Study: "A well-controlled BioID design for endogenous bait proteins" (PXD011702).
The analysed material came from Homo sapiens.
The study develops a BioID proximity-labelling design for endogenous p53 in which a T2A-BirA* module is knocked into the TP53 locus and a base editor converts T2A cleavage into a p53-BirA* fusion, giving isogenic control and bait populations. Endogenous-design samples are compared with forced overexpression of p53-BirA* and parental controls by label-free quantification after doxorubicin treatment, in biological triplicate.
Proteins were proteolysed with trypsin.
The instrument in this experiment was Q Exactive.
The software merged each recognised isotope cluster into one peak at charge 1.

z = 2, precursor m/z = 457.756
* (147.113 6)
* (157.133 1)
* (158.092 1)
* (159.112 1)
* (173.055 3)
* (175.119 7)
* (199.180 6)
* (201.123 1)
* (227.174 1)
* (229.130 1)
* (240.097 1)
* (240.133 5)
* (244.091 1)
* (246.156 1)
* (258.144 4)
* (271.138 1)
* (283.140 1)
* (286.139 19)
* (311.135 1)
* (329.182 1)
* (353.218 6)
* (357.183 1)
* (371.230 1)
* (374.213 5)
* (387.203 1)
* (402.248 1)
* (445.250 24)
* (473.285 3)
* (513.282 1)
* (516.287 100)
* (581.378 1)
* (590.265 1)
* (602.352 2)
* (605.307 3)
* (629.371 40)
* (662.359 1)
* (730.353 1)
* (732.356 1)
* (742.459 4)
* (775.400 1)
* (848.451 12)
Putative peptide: GDLIAAQAR
Certainty: confident, 99%
Calculated mass: 913.4981 Da
Explained intensity: 79%
Backbone bonds with an ion: 7 of 8
Peptide ends: one end was not made by the enzyme
Residues the ladder does not order: G1-D2
Peak annotations:
158.09 y1-NH3
173.06 b2
175.12 y1
199.18 internal LI-CO
227.17 internal LI
229.13 y2-NH3
246.16 y2
258.14 a3
271.14 internal AAQ
286.14 b3
357.18 y3-NH3
374.21 y3
445.25 y4
516.29 y5
629.37 y6
742.46 y7